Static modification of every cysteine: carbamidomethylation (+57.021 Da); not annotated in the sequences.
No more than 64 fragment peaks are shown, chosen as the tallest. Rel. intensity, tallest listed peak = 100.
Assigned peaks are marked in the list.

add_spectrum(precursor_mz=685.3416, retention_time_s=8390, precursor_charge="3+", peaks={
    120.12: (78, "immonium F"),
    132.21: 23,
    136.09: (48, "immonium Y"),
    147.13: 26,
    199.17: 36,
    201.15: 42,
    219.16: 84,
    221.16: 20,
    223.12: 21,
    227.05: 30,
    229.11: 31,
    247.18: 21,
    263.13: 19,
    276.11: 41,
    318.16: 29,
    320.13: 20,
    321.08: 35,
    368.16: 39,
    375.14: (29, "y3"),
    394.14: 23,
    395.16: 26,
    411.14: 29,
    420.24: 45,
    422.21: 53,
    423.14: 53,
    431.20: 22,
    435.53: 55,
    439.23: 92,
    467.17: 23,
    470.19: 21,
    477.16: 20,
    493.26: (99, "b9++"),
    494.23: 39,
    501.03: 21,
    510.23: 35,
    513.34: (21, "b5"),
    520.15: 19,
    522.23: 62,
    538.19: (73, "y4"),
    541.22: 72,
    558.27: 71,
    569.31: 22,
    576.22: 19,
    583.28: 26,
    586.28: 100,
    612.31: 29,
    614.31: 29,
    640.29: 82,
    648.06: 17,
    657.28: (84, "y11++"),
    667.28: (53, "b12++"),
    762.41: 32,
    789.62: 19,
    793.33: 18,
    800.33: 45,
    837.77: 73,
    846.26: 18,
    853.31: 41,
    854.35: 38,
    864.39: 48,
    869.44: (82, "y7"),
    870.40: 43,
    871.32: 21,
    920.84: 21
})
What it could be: {"AVLNDIDEDLSFPSYISR": "fairly high"}
Mods: none
Chemical formula: C91H140N22O32
Backbone bonds with an ion: 7 of 17
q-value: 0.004
Measured neutral mass: 2053.003 Da
Stretches of unproven order: A1-D5, I6-D7, E8-D9, L10-S11, P13-S14, I16-R18

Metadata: For digestion, trypsin was used. These are HCD spectra. Fragment m/z values are accurate only to about 0.5.